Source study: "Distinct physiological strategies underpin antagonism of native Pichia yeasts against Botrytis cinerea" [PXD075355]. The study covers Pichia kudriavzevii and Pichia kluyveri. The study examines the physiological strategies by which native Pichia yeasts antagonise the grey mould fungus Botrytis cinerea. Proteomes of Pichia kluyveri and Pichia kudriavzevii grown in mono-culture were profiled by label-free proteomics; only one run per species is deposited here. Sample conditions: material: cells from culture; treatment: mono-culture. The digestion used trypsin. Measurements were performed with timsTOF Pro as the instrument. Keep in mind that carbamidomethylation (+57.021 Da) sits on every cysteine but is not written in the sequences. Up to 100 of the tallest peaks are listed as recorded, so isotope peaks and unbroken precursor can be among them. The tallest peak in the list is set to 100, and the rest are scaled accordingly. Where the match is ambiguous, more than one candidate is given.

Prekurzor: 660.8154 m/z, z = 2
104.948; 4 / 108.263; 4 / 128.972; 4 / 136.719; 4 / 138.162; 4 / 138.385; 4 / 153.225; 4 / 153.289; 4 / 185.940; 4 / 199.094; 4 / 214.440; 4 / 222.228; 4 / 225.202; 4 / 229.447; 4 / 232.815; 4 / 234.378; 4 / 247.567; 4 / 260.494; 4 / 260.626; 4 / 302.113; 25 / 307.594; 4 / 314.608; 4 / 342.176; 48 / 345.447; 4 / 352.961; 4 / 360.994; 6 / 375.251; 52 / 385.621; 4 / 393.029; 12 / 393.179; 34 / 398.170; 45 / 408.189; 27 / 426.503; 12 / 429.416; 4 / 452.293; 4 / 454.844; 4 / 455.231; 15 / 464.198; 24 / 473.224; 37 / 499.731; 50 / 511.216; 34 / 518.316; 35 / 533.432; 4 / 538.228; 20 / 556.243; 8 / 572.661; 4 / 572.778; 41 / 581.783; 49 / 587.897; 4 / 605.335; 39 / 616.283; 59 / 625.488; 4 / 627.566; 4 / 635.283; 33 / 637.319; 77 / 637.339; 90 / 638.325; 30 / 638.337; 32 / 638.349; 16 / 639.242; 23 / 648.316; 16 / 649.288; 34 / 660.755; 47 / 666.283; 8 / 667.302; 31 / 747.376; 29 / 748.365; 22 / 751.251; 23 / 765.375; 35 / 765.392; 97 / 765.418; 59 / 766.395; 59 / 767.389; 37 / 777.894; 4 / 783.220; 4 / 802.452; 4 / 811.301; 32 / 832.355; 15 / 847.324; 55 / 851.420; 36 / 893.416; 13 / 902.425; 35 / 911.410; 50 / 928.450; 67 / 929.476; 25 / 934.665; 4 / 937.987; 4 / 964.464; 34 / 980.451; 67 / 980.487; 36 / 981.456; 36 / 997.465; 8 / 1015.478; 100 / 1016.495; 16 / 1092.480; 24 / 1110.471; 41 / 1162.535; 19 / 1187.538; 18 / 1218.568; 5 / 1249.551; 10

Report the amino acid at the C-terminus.
R = arginine.

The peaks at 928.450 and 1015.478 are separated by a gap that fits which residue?
That is a gap of 87.028, so it matches serine (S) (residue mass 87.032).

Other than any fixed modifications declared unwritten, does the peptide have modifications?
The answer is no.

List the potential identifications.
ASFSYQFDSIR
Conf.: 0.98

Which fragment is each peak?
y8 1015.48, y6 765.39, y5 637.34, y7 928.45, y10-18(2+) 616.28, y6 M+1 766.40, y8-17(2+) 499.73, y7-17 911.41, y9(2+) 581.78, int FSY 398.17, y9-18(2+) 572.78, b4 393.18, y5 M+1 638.34, y6-18 747.38, y6-17 748.37, b5-18 538.23, y9 1162.54, b5 556.24, b6-18 666.28, y8-18 997.47

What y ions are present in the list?
y5, y6, y7, y8 and y9.

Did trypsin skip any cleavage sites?
Missed cleavages: none.